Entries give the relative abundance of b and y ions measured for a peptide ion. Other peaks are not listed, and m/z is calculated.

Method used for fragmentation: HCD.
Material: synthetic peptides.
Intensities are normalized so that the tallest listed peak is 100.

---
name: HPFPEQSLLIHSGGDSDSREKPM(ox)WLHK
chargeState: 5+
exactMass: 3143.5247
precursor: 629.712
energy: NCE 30
msms:
  147.113: 51.3  # y1
  235.119: 83.1  # b2
  284.172: 7.6  # y2
  382.187: 31.9  # b3
  412.190: 7.3  # b7(2+)
  443.236: 100.0  # y10(3+)
  510.589: 22.6  # y12(3+)
  539.267: 7.3  # b15(3+)
  615.956: 23.3  # y16(3+)
  650.346: 8.8  # b11(2+)
  661.643: 57.5  # y17(3+)
  664.351: 53.0  # y10(2+)
  699.337: 28.2  # y18(3+)
  736.341: 9.1  # b6
  737.032: 12.6  # y19(3+)
  765.380: 12.4  # y12(2+)
  773.377: 9.7  # b21(3+)
  808.397: 22.7  # b15(2+)
  823.373: 37.5  # b7
  827.423: 12.5  # y6
  846.424: 11.3  # y22(3+)
  851.404: 21.0  # y14(2+)
  879.915: 11.4  # y15(2+)
  909.426: 24.9  # b17(2+)
  921.789: 12.6  # y24(3+)
  923.431: 39.4  # y16(2+)
  936.457: 26.3  # b8
  1049.542: 34.9  # b9
  1162.625: 11.3  # b10

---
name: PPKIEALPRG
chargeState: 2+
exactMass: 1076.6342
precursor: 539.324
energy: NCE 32
msms:
  195.113: 5.5  # b2
  323.208: 11.4  # b3
  329.193: 12.1  # y3
  436.292: 5.4  # b4
  442.272: 41.1  # y8(2+)
  442.277: 41.1  # y4
  490.798: 100.0  # y9(2+)
  501.808: 3.7  # b9(2+)
  513.314: 32.0  # y5
  565.334: 4.1  # b5
  642.357: 70.3  # y6
  749.456: 9.3  # b7
  755.441: 99.7  # y7
  883.536: 40.0  # y8
  980.589: 58.4  # y9

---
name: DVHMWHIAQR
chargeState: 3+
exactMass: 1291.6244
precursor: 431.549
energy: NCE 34
msms:
  175.119: 47.9  # y1
  215.103: 4.5  # b2
  244.153: 3.4  # y4(2+)
  303.178: 14.6  # y2
  312.682: 32.4  # y5(2+)
  352.162: 24.6  # b3
  374.215: 100.0  # y3
  403.674: 8.9  # b6(2+)
  405.722: 10.6  # y6(2+)
  460.216: 1.1  # b7(2+)
  471.242: 12.8  # y7(2+)
  483.202: 11.3  # b4
  487.299: 67.2  # y4
  539.772: 22.8  # y8(2+)
  624.358: 23.4  # y5
  669.281: 3.3  # b5
  806.340: 3.4  # b6
  810.437: 21.5  # y6
  941.477: 6.2  # y7

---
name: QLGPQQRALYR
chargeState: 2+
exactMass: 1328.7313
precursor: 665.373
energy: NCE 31
msms:
  175.119: 100.0  # y1
  242.150: 21.7  # b2
  299.171: 11.8  # b3
  338.182: 17.1  # y2
  396.224: 17.5  # b4
  451.266: 15.5  # y3
  516.291: 17.9  # y8(2+)
  522.303: 33.7  # y4
  524.283: 4.9  # b5
  544.802: 39.7  # y9(2+)
  601.344: 13.8  # y10(2+)
  808.442: 5.0  # b7
  992.564: 15.7  # b9
  1088.596: 15.0  # y9
  1155.627: 57.5  # b10

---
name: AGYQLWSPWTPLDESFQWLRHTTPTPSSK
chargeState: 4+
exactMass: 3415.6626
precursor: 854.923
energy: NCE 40
msms:
  129.066: 6.5  # b2
  147.113: 14.5  # y1
  234.145: 19.1  # y2
  260.142: 2.7  # y5(2+)
  292.129: 59.1  # b3
  321.177: 12.9  # y3
  418.230: 100.0  # y4
  420.188: 18.2  # b4
  519.277: 7.8  # y5
  533.272: 11.9  # b5
  616.330: 36.0  # y6
  717.378: 13.0  # y7
  719.351: 8.2  # b6
  743.043: 2.6  # y19(3+)
  769.907: 2.1  # y13(2+)
  806.383: 10.5  # b7
  818.425: 6.6  # y8
  886.958: 3.0  # y15(2+)
  903.436: 2.5  # b8
  951.479: 6.2  # y16(2+)
  955.484: 5.6  # y9
  1000.487: 3.0  # b25(3+)
  1008.992: 4.5  # y17(2+)
  1065.534: 4.6  # y18(2+)
  1111.585: 6.5  # y10
  1114.061: 19.1  # y19(2+)
  1164.585: 4.3  # y20(2+)
  1224.670: 4.0  # y11
  1410.749: 8.0  # y12
  1538.807: 2.9  # y13
  1685.876: 2.7  # y14

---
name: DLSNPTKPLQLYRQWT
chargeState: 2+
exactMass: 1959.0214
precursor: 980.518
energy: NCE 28
msms:
  120.066: 0.7  # y1
  229.118: 13.2  # b2
  306.145: 2.6  # y2
  316.150: 7.7  # b3
  430.193: 8.3  # b4
  434.203: 0.9  # y3
  527.246: 3.3  # b5
  590.305: 9.4  # y4
  602.827: 1.1  # y9(2+)
  628.294: 7.6  # b6
  666.875: 7.8  # y10(2+)
  717.399: 1.6  # y11(2+)
  753.368: 9.0  # y5
  756.389: 7.1  # b7
  763.920: 8.6  # b13(2+)
  765.925: 60.9  # y12(2+)
  822.946: 16.7  # y13(2+)
  827.949: 11.4  # b14(2+)
  853.441: 1.9  # b8
  866.452: 32.7  # y6
  866.462: 32.7  # y14(2+)
  920.989: 26.9  # b15(2+)
  923.005: 34.5  # y15(2+)
  966.525: 1.8  # b9
  994.510: 7.3  # y7
  1094.584: 2.4  # b10
  1107.595: 2.9  # y8
  1204.647: 100.0  # y9
  1207.668: 2.0  # b11
  1332.742: 6.7  # y10
  1370.731: 1.2  # b12
  1433.790: 2.1  # y11
  1530.843: 3.4  # y12

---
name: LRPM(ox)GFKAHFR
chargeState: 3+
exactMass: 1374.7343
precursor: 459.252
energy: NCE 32
msms:
  175.119: 23.1  # y1
  230.127: 21.6  # y3(2+)
  265.645: 12.6  # y4(2+)
  270.192: 10.1  # b2
  286.155: 2.4  # b5(2+)
  322.187: 17.7  # y2
  329.693: 9.2  # y5(2+)
  403.227: 1.9  # y6(2+)
  423.736: 1.1  # b7(2+)
  431.738: 2.8  # y7(2+)
  459.246: 100.0  # y3
  459.255: 100.0  # b8(2+)
  505.255: 2.5  # y8(2+)
  514.281: 4.2  # b4
  527.784: 2.7  # b9(2+)
  530.283: 65.8  # y4
  553.782: 7.0  # y9(2+)
  571.302: 11.0  # b5
  601.319: 2.5  # b10(2+)
  631.832: 1.7  # y10(2+)
  658.378: 18.2  # y5
  718.370: 10.7  # b6
  805.447: 1.1  # y6
  846.465: 2.3  # b7
  862.468: 4.2  # y7

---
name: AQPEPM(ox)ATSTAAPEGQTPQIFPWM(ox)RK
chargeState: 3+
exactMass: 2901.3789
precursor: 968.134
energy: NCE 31
msms:
  147.113: 2.8  # y1
  200.103: 100.0  # b2
  297.156: 6.4  # b3
  303.214: 7.5  # y2
  367.194: 11.5  # y5(2+)
  426.198: 11.7  # b4
  440.729: 8.2  # y6(2+)
  450.249: 7.6  # y3
  609.826: 63.4  # y9(2+)
  636.329: 2.9  # y4
  660.350: 12.9  # y10(2+)
  733.381: 86.1  # y5
  752.890: 13.7  # y12(2+)
  865.938: 44.2  # y14(2+)
  880.450: 51.6  # y6
  901.456: 20.8  # y15(2+)
  936.975: 10.9  # y16(2+)
  987.499: 11.6  # y17(2+)
  993.534: 15.5  # y7
  1031.015: 20.2  # y18(2+)
  1081.539: 14.0  # y19(2+)
  1117.057: 15.5  # y20(2+)
  1121.592: 4.2  # y8
  1190.575: 4.8  # y21(2+)
  1218.645: 68.2  # y9
  1239.101: 38.5  # y22(2+)
  1319.693: 11.8  # y10
  1352.149: 24.7  # y24(2+)
  1504.773: 5.5  # y12
  1730.868: 21.3  # y14
  1872.943: 3.8  # y16

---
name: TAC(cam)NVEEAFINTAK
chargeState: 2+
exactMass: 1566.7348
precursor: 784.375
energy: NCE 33
msms:
  147.113: 11.7  # y1
  173.092: 30.7  # b2
  218.150: 14.9  # y2
  319.198: 24.0  # y3
  333.123: 22.7  # b3
  433.241: 68.6  # y4
  447.166: 19.3  # b4
  546.234: 22.7  # b5
  546.325: 36.0  # y5
  618.317: 1.1  # y11(2+)
  675.277: 2.8  # b6
  693.393: 35.9  # y6
  698.332: 2.5  # y12(2+)
  764.430: 43.2  # y7
  804.319: 1.0  # b7
  893.473: 45.2  # y8
  1022.515: 100.0  # y9
  1121.584: 30.1  # y10
  1235.627: 25.0  # y11
  1395.657: 7.2  # y12